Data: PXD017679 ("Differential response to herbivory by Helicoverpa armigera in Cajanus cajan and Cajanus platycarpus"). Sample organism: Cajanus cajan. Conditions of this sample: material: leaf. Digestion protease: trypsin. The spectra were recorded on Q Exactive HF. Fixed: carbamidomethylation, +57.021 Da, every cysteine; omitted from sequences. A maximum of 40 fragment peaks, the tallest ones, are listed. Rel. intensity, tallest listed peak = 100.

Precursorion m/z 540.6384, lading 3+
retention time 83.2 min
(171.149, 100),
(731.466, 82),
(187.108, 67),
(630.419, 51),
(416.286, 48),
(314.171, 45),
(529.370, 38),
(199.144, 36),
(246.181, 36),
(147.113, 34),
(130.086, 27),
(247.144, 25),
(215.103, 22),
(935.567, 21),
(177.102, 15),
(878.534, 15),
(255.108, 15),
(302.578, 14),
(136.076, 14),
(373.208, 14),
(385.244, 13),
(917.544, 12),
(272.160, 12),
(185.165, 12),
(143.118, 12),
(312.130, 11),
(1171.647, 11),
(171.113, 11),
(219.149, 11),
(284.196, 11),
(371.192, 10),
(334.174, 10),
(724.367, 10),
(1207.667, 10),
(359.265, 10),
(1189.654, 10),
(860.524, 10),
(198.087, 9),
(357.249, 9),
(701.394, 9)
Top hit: VVDVGGGTGFTTLGIVK
Reliability: 0.99
Molecular formula: C73H122N18O23
Matched intensity: 80%
Bonds covered: 11 of 16
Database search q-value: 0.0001
Protein match: MPBQ/MBSQ family SAM-binding methyltransferase profile domain-containing protein (KK1_020968, A0A151UBL4)
Fragment matches: {"a2": 171.149, "y7": 731.466, "int VD-28": 187.108, "y6": 630.419, "y4": 416.286, "b3": 314.171, "y5": 529.370, "b2": 199.144, "y2": 246.181, "y1": 147.113, "y1-17": 130.086, "int VD": 215.103, "y8": 878.534, "int TTLG": 373.208, "int TLGI": 385.244, "y9-18": 917.544, "int TLG": 272.160, "int LG-28": 143.118, "int LG": 171.113, "int LGI": 284.196, "int VDVG": 371.192, "b9-18": 724.367, "y13": 1207.667, "y3": 359.265, "y13-18": 1189.654, "y8-18": 860.524}